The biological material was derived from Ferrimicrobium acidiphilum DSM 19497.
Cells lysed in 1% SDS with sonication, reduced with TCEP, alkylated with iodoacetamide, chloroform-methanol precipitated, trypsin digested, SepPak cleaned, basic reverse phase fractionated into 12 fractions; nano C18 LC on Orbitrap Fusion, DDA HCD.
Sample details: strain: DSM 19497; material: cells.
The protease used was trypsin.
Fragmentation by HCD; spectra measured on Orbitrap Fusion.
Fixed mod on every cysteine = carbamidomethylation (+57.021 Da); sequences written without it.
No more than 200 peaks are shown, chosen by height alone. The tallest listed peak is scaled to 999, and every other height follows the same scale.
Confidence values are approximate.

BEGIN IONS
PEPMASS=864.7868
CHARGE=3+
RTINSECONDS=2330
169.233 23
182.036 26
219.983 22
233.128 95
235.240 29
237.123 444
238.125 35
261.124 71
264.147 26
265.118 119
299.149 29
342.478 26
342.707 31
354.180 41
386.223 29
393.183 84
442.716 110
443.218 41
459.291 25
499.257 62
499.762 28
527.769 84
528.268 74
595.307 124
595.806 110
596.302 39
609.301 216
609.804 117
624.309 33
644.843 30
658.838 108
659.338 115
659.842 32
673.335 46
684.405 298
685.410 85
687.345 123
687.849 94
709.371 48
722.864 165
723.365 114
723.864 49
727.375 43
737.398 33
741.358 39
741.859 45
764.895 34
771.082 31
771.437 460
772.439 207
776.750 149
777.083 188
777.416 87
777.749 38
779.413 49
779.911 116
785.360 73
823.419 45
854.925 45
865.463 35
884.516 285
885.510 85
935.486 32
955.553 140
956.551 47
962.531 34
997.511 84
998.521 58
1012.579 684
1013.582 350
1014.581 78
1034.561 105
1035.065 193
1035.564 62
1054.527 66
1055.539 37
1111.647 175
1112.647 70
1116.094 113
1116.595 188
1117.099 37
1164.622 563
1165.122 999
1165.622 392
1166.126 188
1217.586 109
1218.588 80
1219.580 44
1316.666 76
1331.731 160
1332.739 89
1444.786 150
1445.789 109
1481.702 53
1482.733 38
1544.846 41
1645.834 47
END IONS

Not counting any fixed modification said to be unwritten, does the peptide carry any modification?
None to report.

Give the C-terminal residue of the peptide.
K, lysine.

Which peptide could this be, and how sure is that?
TYPYGSTAAHVLGYVGAISPQQLAK, 99%

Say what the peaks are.
1165.12 y23 2+ 13C, 1012.58 y10, 1164.62 y23 2+, 771.44 y7, 237.12 a2, 1165.62 y23 2+ 13C2, 1013.58 y10 13C, 684.41 y6, 884.52 y8, 772.44 y7 13C, 1035.07 y21 2+ 13C, 777.08 y23 3+ 13C, 1166.13 y23 2+ 13C3, 1116.60 y22 2+ 13C, 1111.65 y11, 1331.73 y13, 776.75 y23 3+, 955.55 y9, 265.12 b2, 1116.09 y22 2+, 1034.56 y21 2+, 233.13 YP-CO internal, 1332.74 y13 13C, 777.42 y23 3+ 13C2, 685.41 y6 13C, 1014.58 y10 13C2, 261.12 YP internal, 1112.65 y11 13C, 1035.56 y21 2+ 13C2, 1481.70 b14, 956.55 y9 13C, 741.86 b14 2+ 13C, 854.93 b17 2+, 354.18 PQQ internal, 741.36 b14 2+, 777.75 y23 3+ 13C3, 1117.10 y22 2+ 13C2, 238.13 a2 13C, 962.53 y19 2+, 342.71 y6 2+, 386.22 y7 2+, 459.29 y4